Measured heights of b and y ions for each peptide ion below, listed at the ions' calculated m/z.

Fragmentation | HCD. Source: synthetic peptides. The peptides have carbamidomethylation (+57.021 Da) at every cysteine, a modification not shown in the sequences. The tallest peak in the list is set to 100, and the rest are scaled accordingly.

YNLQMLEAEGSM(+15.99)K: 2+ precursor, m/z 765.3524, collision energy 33
147.113/9[y1] 278.114/100[b2] 294.148/6[y2] 381.180/5[y3] 391.198/22[b3]
438.202/21[y4] 506.228/1[y9 2+] 519.256/4[b4] 567.244/10[y5] 638.281/18[y6]
650.297/2[b5] 767.324/19[y7] 880.408/26[y8] 1011.449/34[y9] 1139.507/11[y10]
1252.591/7[y11] 1366.634/2[y12]

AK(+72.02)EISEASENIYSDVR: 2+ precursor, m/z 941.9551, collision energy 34
175.119/100[y1] 272.160/68[b2] 274.187/60[y2] 401.203/62[b3] 995.479/16[y8]
1082.511/42[y9] 1153.548/38[y10] 1282.591/26[y11] 1369.623/72[y12] 1482.707/26[y13]
1611.750/16[y14]

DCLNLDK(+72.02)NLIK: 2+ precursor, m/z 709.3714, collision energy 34
147.113/53[y1] 260.197/34[y2] 373.281/14[y3] 487.324/34[y4] 687.440/55[y5]
802.467/90[y6] 915.551/65[y7] 1029.594/100[y8] 1142.678/49[y9]

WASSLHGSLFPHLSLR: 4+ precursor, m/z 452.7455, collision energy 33
175.119/27[y1] 258.124/4[b2] 288.203/6[y2] 313.193/45[y5 2+] 361.719/65[y6 2+]
375.235/41[y3] 421.903/31[y11 3+] 435.253/5[y7 2+] 488.319/90[y4] 517.619/5[y14 3+]
541.298/4[y15 3+] 563.822/18[y10 2+] 625.378/41[y5] 632.352/24[y11 2+] 722.431/100[y6]
869.499/21[y7] 982.583/7[y8] 1069.615/7[y9] 1126.637/16[y10]

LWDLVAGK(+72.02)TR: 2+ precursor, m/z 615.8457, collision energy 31
175.119/28[y1] 276.167/7[y2] 300.171/33[b2] 352.208/1[y6 2+] 415.198/82[b3]
466.264/1[y8 2+] 476.283/4[y3] 528.282/10[b4] 533.304/44[y4] 604.341/100[y5]
627.350/5[b5] 698.387/1[b6] 703.410/64[y6] 816.494/31[y7] 931.521/84[y8]
955.525/1[b8] 1117.600/7[y9]

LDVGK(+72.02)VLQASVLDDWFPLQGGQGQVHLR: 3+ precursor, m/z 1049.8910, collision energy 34
175.119/31[y1] 229.118/22[b2] 288.203/7[y2] 425.262/16[y3] 585.324/9[b5]
645.357/11[y12 2+] 709.410/10[y6] 894.490/8[y8] 951.512/39[y9] 996.572/8[b9]
1079.570/24[y10] 1289.707/100[y12] 1436.776/21[y13] 1622.855/11[y14] 1852.909/7[y16]

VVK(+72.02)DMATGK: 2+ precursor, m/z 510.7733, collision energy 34
147.113/7[y1] 199.144/17[b2] 204.134/14[y2] 305.182/25[y3] 323.167/1[b5 2+]
376.219/17[y4] 399.260/4[b3] 411.705/10[y7 2+] 461.239/15[y8 2+] 507.260/27[y5]
514.287/2[b4] 622.286/48[y6] 645.328/1[b5] 822.403/100[y7] 921.471/22[y8]

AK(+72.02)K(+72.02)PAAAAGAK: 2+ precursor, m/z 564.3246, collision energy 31
147.113/6[y1] 218.150/4[y2] 272.160/39[b2] 275.171/6[y3] 280.164/1[y7 2+]
346.208/6[y4] 356.205/3[b6 2+] 417.246/7[y5] 428.748/13[y9 2+] 472.277/24[b3]
488.283/3[y6] 528.806/5[y10 2+] 559.320/2[y7] 640.366/1[b5] 656.373/100[y8]
856.489/40[y9]

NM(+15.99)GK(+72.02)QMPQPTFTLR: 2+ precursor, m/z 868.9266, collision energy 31
175.119/34[y1] 262.086/31[b2] 288.203/2[y2] 319.107/11[b3] 389.251/13[y3]
438.191/1[b7 2+] 519.223/18[b4] 545.789/3[y9 2+] 637.367/2[y5] 647.282/10[b5]
674.805/1[b11 2+] 709.877/1[y11 2+] 734.420/37[y6] 738.387/1[y12 2+] 781.871/1[b13 2+]
862.478/4[y7] 959.531/100[y8] 1003.434/1[b8] 1090.571/28[y9] 1218.630/24[y10]
1348.602/1[b11] 1418.746/3[y11] 1475.767/10[y12]

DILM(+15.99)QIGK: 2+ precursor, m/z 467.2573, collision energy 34
147.113/100[y1] 204.134/49[y2] 229.118/50[b2] 317.218/32[y3] 342.202/34[b3]
445.277/32[y4] 592.312/45[y5] 705.396/70[y6]

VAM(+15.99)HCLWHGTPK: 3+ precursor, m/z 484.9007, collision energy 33
147.113/40[y1] 171.113/34[b2] 244.166/100[y2] 270.150/30[y5 2+] 345.213/11[y3]
402.235/21[y4] 539.294/40[y5] 725.373/19[y6] 838.457/15[y7]

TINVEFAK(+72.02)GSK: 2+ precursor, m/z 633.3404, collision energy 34
147.113/26[y1] 215.139/53[b2] 234.145/15[y2] 291.166/29[y3] 329.182/47[b3]
355.198/5[y6 2+] 428.250/8[b4] 491.282/36[y4] 562.320/24[y5] 709.388/43[y6]
838.430/83[y7] 937.499/36[y8] 1051.542/100[y9]

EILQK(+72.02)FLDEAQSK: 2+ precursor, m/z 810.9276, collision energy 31
147.113/30[y1] 234.145/36[y2] 243.134/71[b2] 339.159/20[y6 2+] 356.218/17[b3]
362.203/5[y3] 433.241/27[y4] 469.235/10[y8 2+] 562.283/16[y5] 569.293/4[y9 2+]
677.310/68[y6] 684.393/34[b5] 746.406/7[y12 2+] 790.394/71[y7] 937.463/100[y8]
1137.579/31[y9] 1265.637/24[y10]

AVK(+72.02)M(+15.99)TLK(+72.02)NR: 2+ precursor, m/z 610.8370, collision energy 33
171.113/17[b2] 175.119/19[y1] 289.162/22[y2] 371.229/34[b3] 425.726/1[y6 2+]
489.278/38[y3] 518.264/4[b4] 525.784/47[y7 2+] 575.318/1[y8 2+] 602.362/34[y4]
619.312/3[b5] 703.410/100[y5] 732.396/1[b6] 850.445/77[y6] 1050.561/46[y7]
1149.630/1[y8]